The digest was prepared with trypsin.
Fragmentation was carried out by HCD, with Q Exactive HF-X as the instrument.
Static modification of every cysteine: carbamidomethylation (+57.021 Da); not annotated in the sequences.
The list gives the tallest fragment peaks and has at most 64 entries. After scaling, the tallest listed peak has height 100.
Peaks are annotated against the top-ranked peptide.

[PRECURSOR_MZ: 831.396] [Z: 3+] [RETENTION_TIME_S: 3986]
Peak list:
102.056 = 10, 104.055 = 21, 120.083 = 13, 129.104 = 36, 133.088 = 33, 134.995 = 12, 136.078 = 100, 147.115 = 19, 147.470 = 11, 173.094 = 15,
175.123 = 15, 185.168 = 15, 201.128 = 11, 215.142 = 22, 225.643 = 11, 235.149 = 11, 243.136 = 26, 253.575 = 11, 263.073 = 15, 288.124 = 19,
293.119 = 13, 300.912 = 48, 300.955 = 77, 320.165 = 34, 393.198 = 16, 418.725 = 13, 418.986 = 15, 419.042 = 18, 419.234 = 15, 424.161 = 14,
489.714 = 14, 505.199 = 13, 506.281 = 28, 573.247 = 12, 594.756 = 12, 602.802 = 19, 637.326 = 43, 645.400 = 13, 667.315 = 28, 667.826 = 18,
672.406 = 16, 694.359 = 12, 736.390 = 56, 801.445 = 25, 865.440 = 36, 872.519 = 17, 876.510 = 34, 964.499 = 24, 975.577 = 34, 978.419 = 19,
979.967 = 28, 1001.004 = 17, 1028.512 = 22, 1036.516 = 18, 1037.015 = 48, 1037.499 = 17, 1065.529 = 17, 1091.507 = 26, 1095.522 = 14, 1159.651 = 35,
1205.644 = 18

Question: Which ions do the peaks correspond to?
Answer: 102.06: E immonium, 104.06: M immonium, 136.08: Y immonium, 175.12: y1, 263.07: b2, 393.20: y3, 424.16: int EMY, 489.71: b8(2+), 505.20: b4, 506.28: y4, 602.80: b10(2+), 637.33: y5, 667.32: b11(2+), 736.39: y6, 865.44: y7, 964.50: y8-64, 978.42: b8, 1028.51: y8, 1091.51: b9

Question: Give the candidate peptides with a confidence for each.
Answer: DM(ox)ELDKETLLEMYEVMLM(ox)AR
P(correct): 0.99